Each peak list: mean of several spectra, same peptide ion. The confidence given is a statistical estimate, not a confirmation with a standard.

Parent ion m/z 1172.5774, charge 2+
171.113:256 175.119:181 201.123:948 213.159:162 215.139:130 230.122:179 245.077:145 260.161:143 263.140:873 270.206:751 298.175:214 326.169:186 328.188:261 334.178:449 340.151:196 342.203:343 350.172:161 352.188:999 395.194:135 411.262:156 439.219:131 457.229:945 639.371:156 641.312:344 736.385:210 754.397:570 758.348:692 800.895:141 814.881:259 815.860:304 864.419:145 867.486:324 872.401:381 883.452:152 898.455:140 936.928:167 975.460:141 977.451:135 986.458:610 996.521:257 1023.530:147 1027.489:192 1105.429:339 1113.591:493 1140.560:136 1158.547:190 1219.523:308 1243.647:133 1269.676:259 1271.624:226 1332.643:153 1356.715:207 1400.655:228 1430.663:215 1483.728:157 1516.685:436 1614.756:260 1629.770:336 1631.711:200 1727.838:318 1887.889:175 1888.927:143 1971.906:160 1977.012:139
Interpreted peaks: 260.161 y3; 342.203 b3; 457.229 b4; 641.312 b6; 754.397 b7; 867.486 b8; 996.521 b9; 1483.728 b13; 1614.756 b14; 1727.838 b15; 864.419 b15++; 1971.906 b17; 986.458 b17++; 439.219 b4-H2O; 736.385 b7-H2O; 977.451 b17-H2O++; 201.123 a2; 298.175 internal PSL; 326.169 internal IDP; 328.188 internal DLV; 411.262 internal PSLL
Best candidate: VEIDPSLLEDDKEMLEDLVAA, 99%
PTMs: none
Elemental formula: C101H166N22O39S
Calculated monoisotopic mass: 2343.1403 Da
Bond coverage: 11 of 20
Source protein: Nucleoid-associated protein YbaB (ybaB, P0A8B5)
Position in protein: 55-75
Species: Escherichia coli

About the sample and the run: Sample: Escherichia coli. The experiment used HCD for fragmentation.